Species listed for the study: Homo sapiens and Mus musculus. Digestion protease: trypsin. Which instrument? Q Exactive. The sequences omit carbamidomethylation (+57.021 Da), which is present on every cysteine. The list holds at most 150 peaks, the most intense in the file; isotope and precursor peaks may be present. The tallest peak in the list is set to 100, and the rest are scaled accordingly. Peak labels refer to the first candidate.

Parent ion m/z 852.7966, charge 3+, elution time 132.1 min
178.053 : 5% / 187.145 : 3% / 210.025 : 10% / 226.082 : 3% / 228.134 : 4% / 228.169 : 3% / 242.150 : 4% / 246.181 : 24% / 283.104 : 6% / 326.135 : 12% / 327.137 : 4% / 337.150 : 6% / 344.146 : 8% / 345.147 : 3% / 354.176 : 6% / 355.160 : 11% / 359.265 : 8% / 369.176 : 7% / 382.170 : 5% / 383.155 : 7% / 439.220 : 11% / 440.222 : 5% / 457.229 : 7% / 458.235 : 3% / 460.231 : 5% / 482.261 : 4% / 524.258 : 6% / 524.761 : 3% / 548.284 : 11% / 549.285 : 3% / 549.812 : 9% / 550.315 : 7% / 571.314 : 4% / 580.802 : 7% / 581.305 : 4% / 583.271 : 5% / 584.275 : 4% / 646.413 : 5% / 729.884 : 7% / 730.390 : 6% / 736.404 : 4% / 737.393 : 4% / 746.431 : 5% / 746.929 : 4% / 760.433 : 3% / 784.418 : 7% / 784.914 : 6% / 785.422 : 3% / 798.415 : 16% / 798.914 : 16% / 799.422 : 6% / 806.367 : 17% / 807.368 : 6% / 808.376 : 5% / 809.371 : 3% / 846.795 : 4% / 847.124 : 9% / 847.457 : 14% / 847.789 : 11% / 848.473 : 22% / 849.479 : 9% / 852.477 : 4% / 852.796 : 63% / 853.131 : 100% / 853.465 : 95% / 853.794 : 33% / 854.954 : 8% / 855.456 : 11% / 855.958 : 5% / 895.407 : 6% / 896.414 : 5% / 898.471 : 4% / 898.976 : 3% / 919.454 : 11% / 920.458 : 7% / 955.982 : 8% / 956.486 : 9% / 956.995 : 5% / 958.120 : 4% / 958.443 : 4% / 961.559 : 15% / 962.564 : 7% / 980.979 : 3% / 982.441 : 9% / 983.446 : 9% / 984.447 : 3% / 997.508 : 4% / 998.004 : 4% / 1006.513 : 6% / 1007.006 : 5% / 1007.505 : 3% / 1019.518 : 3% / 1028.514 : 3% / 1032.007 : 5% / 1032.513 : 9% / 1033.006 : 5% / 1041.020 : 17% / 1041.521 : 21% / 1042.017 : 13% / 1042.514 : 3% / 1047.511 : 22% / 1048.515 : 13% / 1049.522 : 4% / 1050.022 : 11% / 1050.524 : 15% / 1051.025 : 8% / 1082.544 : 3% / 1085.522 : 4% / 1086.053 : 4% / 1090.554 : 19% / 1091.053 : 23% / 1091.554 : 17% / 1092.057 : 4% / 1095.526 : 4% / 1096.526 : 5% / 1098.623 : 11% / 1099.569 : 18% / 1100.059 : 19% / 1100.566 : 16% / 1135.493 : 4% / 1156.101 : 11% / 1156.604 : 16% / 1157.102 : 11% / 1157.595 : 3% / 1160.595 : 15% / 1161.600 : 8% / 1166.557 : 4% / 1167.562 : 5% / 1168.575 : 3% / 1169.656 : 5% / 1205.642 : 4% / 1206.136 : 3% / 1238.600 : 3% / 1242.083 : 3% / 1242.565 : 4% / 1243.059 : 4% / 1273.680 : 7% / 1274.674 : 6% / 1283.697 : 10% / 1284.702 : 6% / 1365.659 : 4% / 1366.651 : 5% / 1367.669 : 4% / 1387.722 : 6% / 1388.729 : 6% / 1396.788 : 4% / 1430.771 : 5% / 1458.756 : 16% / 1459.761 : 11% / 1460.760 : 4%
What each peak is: 246.18 [y2], 359.27 [y3], 646.41 [y6], 848.47 [y8], 961.56 [y9], 1098.62 [y10], 549.81 [y10^2], 1169.66 [y11], 1283.70 [y12], 1396.79 [y13], 548.28 [b4], 806.37 [b6], 919.45 [b7], 460.23 [b7^2], 1047.51 [b8], 524.26 [b8^2], 1160.60 [b9], 580.80 [b9^2], 1273.68 [b10], 1387.72 [b11], 1458.76 [b12], 729.88 [b12^2], 798.42 [b13^2], 854.95 [b14^2], 898.47 [b15^2], 955.98 [b16^2], 1006.51 [b17^2], 1050.02 [b18^2], 1099.57 [b19^2], 1156.10 [b20^2], 1205.64 [b21^2], 228.17 [y2-H2O], 746.43 [y14-H2O^2], 997.51 [b17-H2O^2], 1041.02 [b18-H2O^2], 1090.55 [b19-H2O^2], 1019.52 [a8], 1430.77 [a12], 846.80 [parent-H2O^3], 847.12 [parent-NH3^3], 852.80 [parent^3], 228.13 [internal LN], 242.15 [internal IQ], 524.76 [b8^2 isotope], 549.29 [b4 isotope], 550.32 [y10^2 isotope], 581.31 [b9^2 isotope], 730.39 [b12^2 isotope], 746.93 [y14-H2O^2 isotope], 798.91 [b13^2 isotope], 799.42 [b13^2 2nd isotope], 807.37 [b6 isotope], 808.38 [b6 2nd isotope], 847.46 [parent-NH3^3 isotope], 847.79 [parent-NH3^3 2nd isotope], 849.48 [y8 isotope], 853.13 [parent^3 isotope], 853.47 [parent^3 2nd isotope], 853.79 [parent^3 3rd isotope], 855.46 [b14^2 isotope], 855.96 [b14^2 2nd isotope], 898.98 [b15^2 isotope], 920.46 [b7 isotope], 956.49 [b16^2 isotope], 957.00 [b16^2 2nd isotope], 962.56 [y9 isotope], 998.00 [b17-H2O^2 isotope], 1007.01 [b17^2 isotope], 1007.51 [b17^2 2nd isotope], 1041.52 [b18-H2O^2 isotope], 1042.02 [b18-H2O^2 2nd isotope], 1042.51 [b18-H2O^2 3rd isotope], 1048.52 [b8 isotope], 1049.52 [b8 2nd isotope], 1050.52 [b18^2 isotope], 1051.03 [b18^2 2nd isotope], 1091.05 [b19-H2O^2 isotope], 1091.55 [b19-H2O^2 2nd isotope], 1092.06 [b19-H2O^2 3rd isotope], 1156.60 [b20^2 isotope], 1157.10 [b20^2 2nd isotope], 1157.60 [b20^2 3rd isotope], 1161.60 [b9 isotope], 1206.14 [b21^2 isotope], 1274.67 [b10 isotope], 1284.70 [y12 isotope], 1388.73 [b11 isotope], 1459.76 [b12 isotope], 1460.76 [b12 2nd isotope]
Putative peptide: RLYDEEIQILNAHISDTSVIVK
How sure: 0.99
Modifications: none
Theoretical neutral mass: 2555.3595 Da
Error: +3.3 ppm
Bond coverage: 17 of 21
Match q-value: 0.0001
Precursor neutral mass: 2555.368 Da